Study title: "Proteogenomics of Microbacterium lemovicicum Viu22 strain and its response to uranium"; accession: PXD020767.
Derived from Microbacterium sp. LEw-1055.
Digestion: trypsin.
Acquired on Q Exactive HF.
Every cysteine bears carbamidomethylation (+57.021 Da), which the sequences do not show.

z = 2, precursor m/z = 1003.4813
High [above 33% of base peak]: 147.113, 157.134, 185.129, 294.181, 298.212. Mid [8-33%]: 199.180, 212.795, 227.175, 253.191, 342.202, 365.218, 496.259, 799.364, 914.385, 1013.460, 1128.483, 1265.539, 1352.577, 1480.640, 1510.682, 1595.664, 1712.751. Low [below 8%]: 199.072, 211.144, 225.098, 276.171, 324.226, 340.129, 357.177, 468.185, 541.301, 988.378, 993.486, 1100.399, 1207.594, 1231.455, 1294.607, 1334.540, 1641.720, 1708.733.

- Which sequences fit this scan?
  AILLDGASHDVDSSEMAFK
Chance of being right: 0.99

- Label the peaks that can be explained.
  y1 at 147.113, y2 at 294.181, y3 at 365.218, y4 at 496.259, y7 at 799.364, y8 at 914.385, y9 at 1013.460, y10 at 1128.483, y11 at 1265.539, y12 at 1352.577, y14 at 1480.640, y15 at 1595.664, y16 at 1708.733, b2 at 185.129, b3 at 298.212, b10 at 993.486, b12 at 1207.594, b13 at 1294.607, b15 at 1510.682, b16 at 1641.720, b17 at 1712.751, y2-H2O at 276.171, a2 at 157.134, internal-IL-CO at 199.180, internal-SH at 225.098, internal-IL at 227.175, internal-LLD at 342.202, internal-LDGA at 357.177

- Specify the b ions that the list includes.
  b2, b3, b10, b12, b13, b15, b16 and b17.

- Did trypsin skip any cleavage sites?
  The peptide contains none.

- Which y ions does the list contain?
  y1, y2, y3, y4, y7, y8, y9, y10, y11, y12, y14, y15 and y16.